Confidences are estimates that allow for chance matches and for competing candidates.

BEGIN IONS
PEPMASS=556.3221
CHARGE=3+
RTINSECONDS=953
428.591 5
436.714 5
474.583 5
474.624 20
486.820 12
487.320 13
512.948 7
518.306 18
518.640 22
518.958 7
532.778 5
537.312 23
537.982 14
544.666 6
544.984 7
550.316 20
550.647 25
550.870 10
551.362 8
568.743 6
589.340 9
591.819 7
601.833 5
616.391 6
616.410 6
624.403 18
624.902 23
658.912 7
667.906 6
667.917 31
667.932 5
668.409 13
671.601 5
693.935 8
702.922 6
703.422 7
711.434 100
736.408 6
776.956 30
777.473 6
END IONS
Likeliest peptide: GGMSSFKTRVKSRIL
Confidence: confident
Alternative assignments: none
Modifications: none; Formula: C72H127N23O20S; Monoisotopic mass: 1665.9348 Da; Precursor mass error: +5.8 ppm; Share of listed intensity explained: 72%; Cleavages seen: 8 of 14; Organism: Mus musculus; Order not fixed by the main ion series: T8-V10, K11-L15
Annotated peaks: y12^3+ at 474.624, y8^2+ at 486.820, y8^2+ isotope at 487.320, y13^3+ at 518.306, y13^3+ isotope at 518.640, y14^3+ at 537.312, prec-18^3+ at 550.316, prec-17^3+ at 550.647, y9^2+ at 550.870, y5 at 616.410, y10^2+ at 624.403, y10^2+ isotope at 624.902, y11-18^2+ at 658.912, y11^2+ at 667.917, y12-17^2+ at 702.922, y12-17^2+ isotope at 703.422, y12^2+ at 711.434, y13^2+ at 776.956

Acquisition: The sample analysed here came from Mus musculus. The spectra come from peptides that were not subjected to protease digestion. Spectra were acquired on timsTOF HT.